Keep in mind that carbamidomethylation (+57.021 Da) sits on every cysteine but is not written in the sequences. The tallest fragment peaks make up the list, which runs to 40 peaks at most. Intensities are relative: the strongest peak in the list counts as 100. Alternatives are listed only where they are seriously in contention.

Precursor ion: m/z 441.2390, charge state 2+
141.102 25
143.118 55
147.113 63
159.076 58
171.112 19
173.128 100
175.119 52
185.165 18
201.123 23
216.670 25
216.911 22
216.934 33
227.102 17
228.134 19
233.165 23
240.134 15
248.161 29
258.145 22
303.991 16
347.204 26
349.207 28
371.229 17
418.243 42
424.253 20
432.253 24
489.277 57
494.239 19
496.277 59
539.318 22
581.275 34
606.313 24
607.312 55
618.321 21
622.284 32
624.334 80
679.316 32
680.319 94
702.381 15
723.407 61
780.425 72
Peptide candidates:
#1 TGVQFTTK (confident, 99%)
Share of listed intensity explained: 37% | Bonds covered: 7 of 7 | Precursor neutral mass: 880.463 Da | Order not fixed by the main ion series: none
Peak assignments: 147.113: y1, 159.076: b2, 240.134: b3-H2O, 248.161: y2, 258.145: b3, 349.207: y3, 496.277: y4, 607.312: y5-NH3, 624.334: y5, 723.407: y6, 780.425: y7
Probably mixed in: KLAPEYEAAATR, 3+, precursor 440.57. Ions: 175.119: y1, 347.204: y3, 418.243: y4, 489.277: y5, 539.318: b5, 618.321: y6, 702.381: b6

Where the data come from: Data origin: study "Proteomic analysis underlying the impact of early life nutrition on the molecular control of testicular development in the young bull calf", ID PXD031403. The sample is from Bos taurus. The sample: material: testes parenchyma. Digested with trypsin. Spectra from Q Exactive, fragmentation method HCD.